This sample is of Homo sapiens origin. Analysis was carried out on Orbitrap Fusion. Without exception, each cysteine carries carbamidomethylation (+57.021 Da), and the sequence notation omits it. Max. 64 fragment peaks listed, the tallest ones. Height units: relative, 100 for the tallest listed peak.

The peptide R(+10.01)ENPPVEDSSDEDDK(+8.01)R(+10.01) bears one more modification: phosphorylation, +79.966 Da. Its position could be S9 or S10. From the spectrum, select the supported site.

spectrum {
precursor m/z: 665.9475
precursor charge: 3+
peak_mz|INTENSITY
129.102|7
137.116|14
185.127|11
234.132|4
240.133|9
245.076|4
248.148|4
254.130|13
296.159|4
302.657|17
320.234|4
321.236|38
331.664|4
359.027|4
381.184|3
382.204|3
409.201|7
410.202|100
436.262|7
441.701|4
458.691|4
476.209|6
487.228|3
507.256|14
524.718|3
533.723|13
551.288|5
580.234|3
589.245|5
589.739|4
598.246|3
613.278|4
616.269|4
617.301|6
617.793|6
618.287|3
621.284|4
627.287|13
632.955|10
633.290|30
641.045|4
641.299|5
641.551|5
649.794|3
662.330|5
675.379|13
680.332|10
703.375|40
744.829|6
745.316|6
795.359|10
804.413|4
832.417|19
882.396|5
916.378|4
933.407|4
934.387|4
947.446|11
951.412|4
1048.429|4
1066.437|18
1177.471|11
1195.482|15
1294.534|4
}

For y(7)²⁺ at 441.701 and y(7) at 882.396, S9 gives a match and placement on S10 gives none. R(+10.01)ENPPVEDS(+79.97)SDEDDK(+8.01)R(+10.01), modified at S9.

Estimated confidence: 98%
Matched peaks: 185.127 = y(1) | 245.076 = internal ED | 254.130 = b(4)²⁺ | 296.159 = b(2) | 302.657 = b(5)²⁺ | 321.236 = y(2) | 331.664 = y(5)-H2O²⁺ | 382.204 = a(3) | 410.202 = b(3) | 436.262 = y(3) | 441.701 = y(7)²⁺ | 476.209 = y(8)-H3PO4²⁺ | 507.256 = b(4) | 533.723 = y(9)-H3PO4²⁺ | 551.288 = y(4) | 598.246 = y(10)-H3PO4²⁺ | 633.290 = precursor-H3PO4³⁺ | 675.379 = a(6) | 680.332 = y(5) | 703.375 = b(6) | 744.829 = y(13)-H3PO4²⁺ | 795.359 = y(6) | 804.413 = a(7) | 832.417 = b(7) | 882.396 = y(7) | 947.446 = b(8) | 951.412 = y(8)-H3PO4 | 1066.437 = y(9)-H3PO4 | 1195.482 = y(10)-H3PO4